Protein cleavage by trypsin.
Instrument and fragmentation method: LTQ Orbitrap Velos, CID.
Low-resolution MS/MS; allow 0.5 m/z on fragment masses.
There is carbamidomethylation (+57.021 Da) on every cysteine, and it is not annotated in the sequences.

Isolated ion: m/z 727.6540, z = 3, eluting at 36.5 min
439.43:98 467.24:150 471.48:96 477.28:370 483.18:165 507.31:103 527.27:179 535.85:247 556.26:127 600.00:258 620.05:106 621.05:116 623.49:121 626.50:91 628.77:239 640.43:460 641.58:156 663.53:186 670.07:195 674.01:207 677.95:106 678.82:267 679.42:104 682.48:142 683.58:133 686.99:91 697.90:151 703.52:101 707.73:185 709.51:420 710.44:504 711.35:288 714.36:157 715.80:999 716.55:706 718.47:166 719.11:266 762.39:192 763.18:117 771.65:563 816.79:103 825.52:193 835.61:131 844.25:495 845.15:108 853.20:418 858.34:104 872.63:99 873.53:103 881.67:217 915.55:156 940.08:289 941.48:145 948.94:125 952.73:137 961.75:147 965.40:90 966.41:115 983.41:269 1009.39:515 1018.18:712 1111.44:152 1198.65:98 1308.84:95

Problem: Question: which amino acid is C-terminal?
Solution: Lysine, symbol K.

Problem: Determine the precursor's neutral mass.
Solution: Evaluating 3 × (m/z − 1.00728) gives 2179.940 Da.

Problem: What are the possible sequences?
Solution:
#1 HFPGDSWNEQGTNAYGCIK - 0.99

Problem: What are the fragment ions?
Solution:
  439.43 b4
  471.48 b8++
  477.28 y4
  535.85 b9++
  556.26 y10++
  600.00 b10++
  621.05 y11++
  640.43 y5
  641.58 y5 iso1
  677.95 y12++
  678.82 b12++
  771.65 b14++
  825.52 y7
  853.20 b15++
  881.67 b16++
  941.48 b8
  948.94 y17++
  961.75 b17++
  983.41 y9
  1018.18 b18++
  1111.44 y10
  1198.65 b10

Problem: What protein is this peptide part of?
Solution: chitinase (HYQ45_004780, A0A8I2ZS92), residues 141 to 159; number of other genes with the same peptide: 3.

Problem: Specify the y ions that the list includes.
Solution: y4, y5, y7, y9, y10, y11, y12 and y17.

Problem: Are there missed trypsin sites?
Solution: Missed sites: 0.

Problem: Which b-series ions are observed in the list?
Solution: b4, b8, b9, b10, b12, b14, b15, b16, b17 and b18.